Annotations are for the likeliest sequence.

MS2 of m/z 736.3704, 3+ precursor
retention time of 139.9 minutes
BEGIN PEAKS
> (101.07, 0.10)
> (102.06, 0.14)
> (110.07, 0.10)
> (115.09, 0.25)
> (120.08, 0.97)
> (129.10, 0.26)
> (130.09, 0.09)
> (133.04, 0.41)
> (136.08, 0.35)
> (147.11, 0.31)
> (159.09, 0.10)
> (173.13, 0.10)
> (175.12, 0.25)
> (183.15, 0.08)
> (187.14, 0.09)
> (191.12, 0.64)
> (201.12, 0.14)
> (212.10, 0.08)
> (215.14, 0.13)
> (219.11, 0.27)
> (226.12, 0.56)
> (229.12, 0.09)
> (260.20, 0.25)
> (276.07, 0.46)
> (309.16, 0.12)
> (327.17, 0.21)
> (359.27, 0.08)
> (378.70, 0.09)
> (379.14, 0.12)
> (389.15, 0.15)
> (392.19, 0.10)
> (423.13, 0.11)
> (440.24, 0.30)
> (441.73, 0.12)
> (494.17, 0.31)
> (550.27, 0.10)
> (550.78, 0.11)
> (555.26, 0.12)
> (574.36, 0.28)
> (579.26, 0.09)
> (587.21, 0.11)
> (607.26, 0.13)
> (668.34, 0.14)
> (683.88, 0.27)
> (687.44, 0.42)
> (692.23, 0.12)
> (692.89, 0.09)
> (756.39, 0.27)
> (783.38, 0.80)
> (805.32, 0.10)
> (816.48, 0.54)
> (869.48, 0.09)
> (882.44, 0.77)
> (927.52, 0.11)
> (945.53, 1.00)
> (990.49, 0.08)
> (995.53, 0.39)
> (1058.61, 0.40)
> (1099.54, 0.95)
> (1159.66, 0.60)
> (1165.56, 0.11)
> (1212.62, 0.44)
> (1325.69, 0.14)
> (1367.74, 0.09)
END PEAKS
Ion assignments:
101.07: immonium Q
102.06: immonium E
120.08: immonium F
129.10: y1-18
130.09: y1-17
133.04: immonium C(cam)
147.11: y1
173.13: internal-LS-28
187.14: internal-TL-28
191.12: a2
201.12: internal-LS
215.14: internal-TL
219.11: b2
226.12: internal-PQ
229.12: internal-DL
260.20: y2
276.07: internal-C(+57.02)D
309.16: internal-PQT-18
327.17: internal-PQT
359.27: y3
379.14: b3
389.15: internal-C(+57.02)DL
423.13: internal-FC(+57.02)D
494.17: b4
574.36: y5
579.26: a5
607.26: b5
683.88: y12-18^2
687.44: y6
692.89: y12^2
805.32: b7-18
816.48: y7
927.52: y8-18
945.53: y8
1058.61: y9
1159.66: y10
1367.74: y12-17
ID: AFC(+57.02)DLSQ(+0.98)PQTLEELNTVLK
Assignment confidence: 85%
Not ruled out: AFC(+57.02)DLSQPQ(+0.98)TLEELNTVLK - 5%
The fragments leave the site open.
Modified residues: carbamidomethylation on C3 and deamidation on Q7
Formula: C96H155N23O34S
Mass error: +3.0 ppm
Bonds covered: 14 of 18
Organism: Homo sapiens
Neutral mass: 2206.089 Da

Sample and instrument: Sample: Homo sapiens. Sample conditions: material: stimulated saliva; extract: LysC and trypsin digest; method: nano-LC C18 reversed phase, Q Exactive HF, top12 DDA HCD. The proteins underwent trypsin digestion. The peptide ions were fragmented by HCD.